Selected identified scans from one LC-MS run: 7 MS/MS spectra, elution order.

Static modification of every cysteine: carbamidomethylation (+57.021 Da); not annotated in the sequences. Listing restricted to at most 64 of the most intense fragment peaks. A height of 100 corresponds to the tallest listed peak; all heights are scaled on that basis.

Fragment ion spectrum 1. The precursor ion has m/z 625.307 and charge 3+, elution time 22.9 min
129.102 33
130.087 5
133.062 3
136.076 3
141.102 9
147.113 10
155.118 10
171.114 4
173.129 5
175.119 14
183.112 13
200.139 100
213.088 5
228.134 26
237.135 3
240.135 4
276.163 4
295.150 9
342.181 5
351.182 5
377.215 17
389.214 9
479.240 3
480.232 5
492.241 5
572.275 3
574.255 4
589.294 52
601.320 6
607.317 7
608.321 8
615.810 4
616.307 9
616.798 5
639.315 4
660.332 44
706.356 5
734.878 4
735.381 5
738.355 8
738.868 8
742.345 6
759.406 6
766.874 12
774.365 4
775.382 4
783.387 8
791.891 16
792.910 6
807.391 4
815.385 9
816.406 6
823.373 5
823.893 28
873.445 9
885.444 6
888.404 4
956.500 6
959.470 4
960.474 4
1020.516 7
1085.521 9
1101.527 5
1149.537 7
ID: NINGPTKEM[Oxidation]NVAPDTTR
Posterior probability: 0.99
Bond coverage: 13 of 16
Source protein: Fibronectin (fn1b, A0A8C4NUH6)
Protein positions: 1850-1866
Labelled peaks:
129.102 33 ?
130.087 5 ?
133.062 3 ?
136.076 3 ?
141.102 9 ?
147.113 10 ?
155.118 10 ?
171.114 4 int. VA
173.129 5 ?
175.119 14 y1
183.112 13 ?
200.139 100 a2
213.088 5 int. PD
228.134 26 b2
237.135 3 ?
240.135 4 ?
276.163 4 y2
295.150 9 y5^2+
342.181 5 b3
351.182 5 ?
377.215 17 y3
389.214 9 ?
479.240 3 ?
480.232 5 ?
492.241 5 y4
572.275 3 y5-NH3
574.255 4 ?
589.294 52 y5
601.320 6 ?
607.317 7 y11-CH4SO^2+
608.321 8 ?
615.810 4 ?
616.307 9 ?
616.798 5 ?
639.315 4 y11^2+
660.332 44 y6
706.356 5 ?
734.878 4 y14-CH4SO^2+
735.381 5 y14-CH4SO^2+ isotope
738.355 8 y13^2+
738.868 8 ?
742.345 6 ?
759.406 6 y7
766.874 12 y14^2+
774.365 4 ?
775.382 4 ?
783.387 8 ?
791.891 16 y15-CH4SO^2+
792.910 6 ?
807.391 4 ?
815.385 9 y15-NH3^2+
816.406 6 ?
823.373 5 ?
823.893 28 y15^2+
873.445 9 y8
885.444 6 ?
888.404 4 ?
956.500 6 ?
959.470 4 ?
960.474 4 ?
1020.516 7 ?
1085.521 9 y10-CH4SO
1101.527 5 ?
1149.537 7 y10

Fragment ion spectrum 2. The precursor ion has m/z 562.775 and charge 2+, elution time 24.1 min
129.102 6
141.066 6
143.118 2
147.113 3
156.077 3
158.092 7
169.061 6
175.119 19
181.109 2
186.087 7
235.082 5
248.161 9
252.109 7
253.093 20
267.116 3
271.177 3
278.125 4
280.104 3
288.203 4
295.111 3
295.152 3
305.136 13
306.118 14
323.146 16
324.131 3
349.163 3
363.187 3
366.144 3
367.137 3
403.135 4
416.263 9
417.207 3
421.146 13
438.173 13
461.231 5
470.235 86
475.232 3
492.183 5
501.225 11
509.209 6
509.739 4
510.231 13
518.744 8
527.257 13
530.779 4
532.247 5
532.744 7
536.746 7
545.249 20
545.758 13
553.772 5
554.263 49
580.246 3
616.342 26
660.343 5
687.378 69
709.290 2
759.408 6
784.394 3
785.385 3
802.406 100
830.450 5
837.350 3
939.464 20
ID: GQHQQEEIR
Posterior probability: 0.95
Bond coverage: 4 of 8
Source protein: TNFAIP3-interacting protein 3 (DLA_XVIII03890, E6ZJ97)
Protein positions: 183-191
Labelled peaks:
129.102 6 ?
141.066 6 ?
143.118 2 ?
147.113 3 ?
156.077 3 ?
158.092 7 a2
169.061 6 b2-NH3
175.119 19 y1
181.109 2 ?
186.087 7 b2
235.082 5 ?
248.161 9 ?
252.109 7 ?
253.093 20 ?
267.116 3 ?
271.177 3 y2-NH3
278.125 4 ?
280.104 3 ?
288.203 4 y2
295.111 3 ?
295.152 3 a3
305.136 13 b3-H2O
306.118 14 b3-NH3
323.146 16 b3
324.131 3 ?
349.163 3 ?
363.187 3 ?
366.144 3 ?
367.137 3 ?
403.135 4 ?
416.263 9 ?
417.207 3 ?
421.146 13 ?
438.173 13 ?
461.231 5 y7-H2O^2+
470.235 86 y7^2+
475.232 3 ?
492.183 5 ?
501.225 11 ?
509.209 6 ?
509.739 4 ?
510.231 13 ?
518.744 8 ?
527.257 13 ?
530.779 4 ?
532.247 5 ?
532.744 7 ?
536.746 7 ?
545.249 20 ?
545.758 13 ?
553.772 5 prec-H2O^2+
554.263 49 prec-NH3^2+
580.246 3 ?
616.342 26 ?
660.343 5 ?
687.378 69 ?
709.290 2 ?
759.408 6 ?
784.394 3 y6-H2O
785.385 3 y6-NH3
802.406 100 y6
830.450 5 ?
837.350 3 b7
939.464 20 y7

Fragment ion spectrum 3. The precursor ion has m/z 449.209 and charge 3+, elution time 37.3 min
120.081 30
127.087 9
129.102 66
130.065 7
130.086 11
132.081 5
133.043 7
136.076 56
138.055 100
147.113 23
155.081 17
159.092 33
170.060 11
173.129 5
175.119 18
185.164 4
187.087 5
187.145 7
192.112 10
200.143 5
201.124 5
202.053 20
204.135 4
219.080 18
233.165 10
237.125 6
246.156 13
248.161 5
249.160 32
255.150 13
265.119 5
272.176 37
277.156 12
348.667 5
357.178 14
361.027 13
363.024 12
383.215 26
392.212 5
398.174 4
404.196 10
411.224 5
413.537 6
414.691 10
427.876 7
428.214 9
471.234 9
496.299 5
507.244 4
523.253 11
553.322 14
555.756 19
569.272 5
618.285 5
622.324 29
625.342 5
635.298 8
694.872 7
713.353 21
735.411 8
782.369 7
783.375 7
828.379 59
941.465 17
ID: AM[Oxidation]WIDCGIHAR
Posterior probability: 0.99
Bond coverage: 9 of 10
Source protein: Carboxypeptidase B2 (plasma) (cpb2, A0A8C4NRF0)
Protein positions: 175-185
Labelled peaks:
120.081 30 ?
127.087 9 ?
129.102 66 ?
130.065 7 ?
130.086 11 ?
132.081 5 ?
133.043 7 C(cam) immonium
136.076 56 ?
138.055 100 ?
147.113 23 ?
155.081 17 b2-CH4SO
159.092 33 W immonium
170.060 11 ?
173.129 5 ?
175.119 18 y1
185.164 4 ?
187.087 5 ?
187.145 7 ?
192.112 10 y3^2+
200.143 5 ?
201.124 5 ?
202.053 20 ?
204.135 4 ?
219.080 18 b2
233.165 10 ?
237.125 6 ?
246.156 13 y2
248.161 5 ?
249.160 32 ?
255.150 13 ?
265.119 5 ?
272.176 37 ?
277.156 12 ?
348.667 5 y6-NH3^2+
357.178 14 y6^2+
361.027 13 ?
363.024 12 ?
383.215 26 y3
392.212 5 ?
398.174 4 ?
404.196 10 ?
411.224 5 ?
413.537 6 ?
414.691 10 y7^2+
427.876 7 prec-CH4SO^3+
428.214 9 prec-CH4SO^3+ isotope
471.234 9 y8^2+
496.299 5 y4
507.244 4 ?
523.253 11 ?
553.322 14 y5
555.756 19 y9-NH3^2+
569.272 5 b5-CH4SO
618.285 5 ?
622.324 29 ?
625.342 5 ?
635.298 8 ?
694.872 7 ?
713.353 21 y6
735.411 8 ?
782.369 7 ?
783.375 7 ?
828.379 59 y7
941.465 17 y8

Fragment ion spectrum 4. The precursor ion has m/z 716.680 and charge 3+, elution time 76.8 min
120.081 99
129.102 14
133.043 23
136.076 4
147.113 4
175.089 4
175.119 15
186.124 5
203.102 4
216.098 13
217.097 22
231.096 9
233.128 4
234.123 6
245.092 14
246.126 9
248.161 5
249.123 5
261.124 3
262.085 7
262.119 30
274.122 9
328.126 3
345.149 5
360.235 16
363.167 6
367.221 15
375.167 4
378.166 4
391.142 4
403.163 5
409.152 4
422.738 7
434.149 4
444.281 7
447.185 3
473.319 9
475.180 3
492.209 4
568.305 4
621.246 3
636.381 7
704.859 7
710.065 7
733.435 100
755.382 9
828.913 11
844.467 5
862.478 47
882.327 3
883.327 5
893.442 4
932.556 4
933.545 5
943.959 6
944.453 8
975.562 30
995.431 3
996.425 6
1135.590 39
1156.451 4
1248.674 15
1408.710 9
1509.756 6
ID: FNTEFTCLCIEPYIGKR
Posterior probability: 0.99
Bond coverage: 14 of 16
Labelled peaks:
120.081 99 F immonium
129.102 14 ?
133.043 23 C(cam) immonium
136.076 4 Y immonium
147.113 4 ?
175.089 4 ?
175.119 15 y1
186.124 5 int. GK
203.102 4 int. TE-CO
216.098 13 int. NT
217.097 22 ?
231.096 9 int. TE
233.128 4 int. PY-CO
234.123 6 a2
245.092 14 b2-NH3
246.126 9 int. CL-CO
248.161 5 ?
249.123 5 int. FT
261.124 3 int. PY
262.085 7 int. TC
262.119 30 b2
274.122 9 int. CL
328.126 3 ?
345.149 5 ?
360.235 16 y3
363.167 6 b3
367.221 15 y6^2+
375.167 4 int. TCL
378.166 4 int. TEF
391.142 4 int. FTC-H2O
403.163 5 int. CIE
409.152 4 int. FTC
422.738 7 y7-H2O^2+
434.149 4 int. CLC
444.281 7 ?
447.185 3 ?
473.319 9 y4
475.180 3 b4-NH3
492.209 4 b4
568.305 4 y9^2+
621.246 3 ?
636.381 7 y5
704.859 7 y11^2+
710.065 7 ?
733.435 100 y6
755.382 9 y12^2+
828.913 11 y13^2+
844.467 5 y7-H2O
862.478 47 y7
882.327 3 ?
883.327 5 b7-NH3
893.442 4 y14^2+
932.556 4 ?
933.545 5 ?
943.959 6 y15^2+
944.453 8 y15^2+ isotope
975.562 30 y8
995.431 3 b8-H2O
996.425 6 ?
1135.590 39 y9
1156.451 4 b9-NH3
1248.674 15 y10
1408.710 9 y11
1509.756 6 y12

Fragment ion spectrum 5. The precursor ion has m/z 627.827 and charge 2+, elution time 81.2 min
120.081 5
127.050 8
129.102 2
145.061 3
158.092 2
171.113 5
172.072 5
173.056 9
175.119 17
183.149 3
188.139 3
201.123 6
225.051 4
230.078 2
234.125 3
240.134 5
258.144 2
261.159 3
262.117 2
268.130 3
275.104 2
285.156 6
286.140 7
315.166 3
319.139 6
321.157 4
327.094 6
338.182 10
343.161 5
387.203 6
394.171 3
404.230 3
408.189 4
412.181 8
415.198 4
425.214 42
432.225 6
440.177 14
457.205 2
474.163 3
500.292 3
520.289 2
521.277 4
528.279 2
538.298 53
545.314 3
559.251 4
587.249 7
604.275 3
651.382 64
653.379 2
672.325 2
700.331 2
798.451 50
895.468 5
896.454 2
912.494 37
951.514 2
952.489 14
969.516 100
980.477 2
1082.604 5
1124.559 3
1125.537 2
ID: GDIGNFLLSYR
Posterior probability: 0.99
Bond coverage: 9 of 10
Source protein: Saxitoxin and tetrodotoxin-binding protein 1 (A0A8C4IPC3)
Protein positions: 142-152
Labelled peaks:
120.081 5 F immonium
127.050 8 ?
129.102 2 ?
145.061 3 a2
158.092 2 y1-NH3
171.113 5 int. IG
172.072 5 int. GN
173.056 9 b2
175.119 17 y1
183.149 3 ?
188.139 3 ?
201.123 6 int. LS
225.051 4 ?
230.078 2 ?
234.125 3 int. NF-CO
240.134 5 ?
258.144 2 a3
261.159 3 int. FL
262.117 2 int. NF
268.130 3 b3-H2O
275.104 2 ?
285.156 6 int. IGN
286.140 7 b3
315.166 3 a4
319.139 6 int. GNF
321.157 4 y2-NH3
327.094 6 ?
338.182 10 y2
343.161 5 b4
387.203 6 ?
394.171 3 ?
404.230 3 ?
408.189 4 y3-NH3
412.181 8 ?
415.198 4 ?
425.214 42 y3
432.225 6 int. IGNF
440.177 14 b5-NH3
457.205 2 b5
474.163 3 ?
500.292 3 ?
520.289 2 y4-H2O
521.277 4 y4-NH3
528.279 2 ?
538.298 53 y4
545.314 3 ?
559.251 4 ?
587.249 7 b6-NH3
604.275 3 b6
651.382 64 y5
653.379 2 ?
672.325 2 ?
700.331 2 b7-NH3
798.451 50 y6
895.468 5 y7-NH3
896.454 2 ?
912.494 37 y7
951.514 2 y8-H2O
952.489 14 y8-NH3
969.516 100 y8
980.477 2 ?
1082.604 5 y9
1124.559 3 ?
1125.537 2 ?

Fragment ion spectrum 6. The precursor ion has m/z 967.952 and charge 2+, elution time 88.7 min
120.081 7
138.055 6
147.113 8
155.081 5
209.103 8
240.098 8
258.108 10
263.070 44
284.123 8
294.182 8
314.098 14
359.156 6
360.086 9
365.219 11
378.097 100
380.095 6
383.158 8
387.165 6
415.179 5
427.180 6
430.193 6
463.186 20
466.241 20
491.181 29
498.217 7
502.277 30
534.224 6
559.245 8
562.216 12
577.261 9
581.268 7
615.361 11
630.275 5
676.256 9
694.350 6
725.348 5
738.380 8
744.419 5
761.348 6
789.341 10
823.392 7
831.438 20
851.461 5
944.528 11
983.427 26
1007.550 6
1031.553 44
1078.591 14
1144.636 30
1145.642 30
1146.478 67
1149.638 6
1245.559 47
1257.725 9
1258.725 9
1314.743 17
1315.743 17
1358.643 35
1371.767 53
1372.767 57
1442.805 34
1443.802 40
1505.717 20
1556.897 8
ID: ATEQFLVYCEIDSFGR
Posterior probability: 0.99
Bond coverage: 9 of 15
Labelled peaks:
120.081 7 F immonium
138.055 6 ?
147.113 8 ?
155.081 5 b2-H2O
209.103 8 ?
240.098 8 ?
258.108 10 ?
263.070 44 ?
284.123 8 b3-H2O
294.182 8 ?
314.098 14 ?
359.156 6 int. TEQ
360.086 9 ?
365.219 11 ?
378.097 100 ?
380.095 6 ?
383.158 8 ?
387.165 6 ?
415.179 5 ?
427.180 6 ?
430.193 6 b4
463.186 20 ?
466.241 20 y4
491.181 29 ?
498.217 7 ?
502.277 30 ?
534.224 6 ?
559.245 8 b5-H2O
562.216 12 ?
577.261 9 b5
581.268 7 y5
615.361 11 ?
630.275 5 ?
676.256 9 ?
694.350 6 y6
725.348 5 ?
738.380 8 ?
744.419 5 ?
761.348 6 ?
789.341 10 ?
823.392 7 y7
831.438 20 ?
851.461 5 ?
944.528 11 ?
983.427 26 y8
1007.550 6 ?
1031.553 44 ?
1078.591 14 ?
1144.636 30 ?
1145.642 30 ?
1146.478 67 y9
1149.638 6 ?
1245.559 47 y10
1257.725 9 ?
1258.725 9 ?
1314.743 17 ?
1315.743 17 ?
1358.643 35 y11
1371.767 53 ?
1372.767 57 ?
1442.805 34 ?
1443.802 40 ?
1505.717 20 y12
1556.897 8 ?

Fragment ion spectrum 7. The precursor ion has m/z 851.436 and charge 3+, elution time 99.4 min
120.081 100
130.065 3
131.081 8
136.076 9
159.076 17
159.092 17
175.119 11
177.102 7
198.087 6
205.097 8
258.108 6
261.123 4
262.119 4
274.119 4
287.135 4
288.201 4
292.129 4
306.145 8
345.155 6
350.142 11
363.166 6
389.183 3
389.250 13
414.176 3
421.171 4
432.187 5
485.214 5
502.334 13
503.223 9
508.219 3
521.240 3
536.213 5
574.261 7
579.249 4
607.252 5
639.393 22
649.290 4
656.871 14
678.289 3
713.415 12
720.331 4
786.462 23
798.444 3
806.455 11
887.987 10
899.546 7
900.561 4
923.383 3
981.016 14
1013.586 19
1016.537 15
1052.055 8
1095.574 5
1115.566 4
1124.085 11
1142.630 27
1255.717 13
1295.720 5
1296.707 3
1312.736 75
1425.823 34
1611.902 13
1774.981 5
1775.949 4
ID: TGFGSAAGEYWLGLENLFHLTLR
Posterior probability: 0.99
Bond coverage: 21 of 22
Source protein: Fibrinogen C-terminal domain-containing protein (LOC127374614, A0A8C4DSV2)
Protein positions: 116-138
Labelled peaks:
120.081 100 F immonium
130.065 3 ?
131.081 8 a2
136.076 9 Y immonium
159.076 17 b2
159.092 17 W immonium
175.119 11 y1
177.102 7 int. GF-CO
198.087 6 ?
205.097 8 int. GF
258.108 6 int. AGE
261.123 4 ?
262.119 4 int. GFG
274.119 4 int. FGS-H2O
287.135 4 int. GSAA
288.201 4 y2
292.129 4 int. FGS
306.145 8 b3
345.155 6 b4-H2O
350.142 11 ?
363.166 6 b4
389.183 3 ?
389.250 13 y3
414.176 3 ?
421.171 4 int. AGEY
432.187 5 b5-H2O
485.214 5 ?
502.334 13 y4
503.223 9 b6-H2O
508.219 3 ?
521.240 3 b6
536.213 5 int. GEYW
574.261 7 b7-H2O
579.249 4 ?
607.252 5 ?
639.393 22 y5
649.290 4 b8
656.871 14 y11^2+
678.289 3 ?
713.415 12 y12^2+
720.331 4 ?
786.462 23 y6
798.444 3 ?
806.455 11 y13^2+
887.987 10 y14^2+
899.546 7 y7
900.561 4 ?
923.383 3 b10-H2O
981.016 14 y16^2+
1013.586 19 y8
1016.537 15 y17^2+
1052.055 8 y18^2+
1095.574 5 y19^2+
1115.566 4 y20-NH3^2+
1124.085 11 y20^2+
1142.630 27 y9
1255.717 13 y10
1295.720 5 y11-NH3
1296.707 3 ?
1312.736 75 y11
1425.823 34 y12
1611.902 13 y13
1774.981 5 ?
1775.949 4 ?

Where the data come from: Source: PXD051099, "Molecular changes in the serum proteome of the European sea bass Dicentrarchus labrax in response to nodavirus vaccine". The biological source of the sample is Dicentrarchus labrax. Sample details: material: blood serum. The proteins underwent trypsin digestion. Measurements were performed with Orbitrap Exploris 480 as the instrument.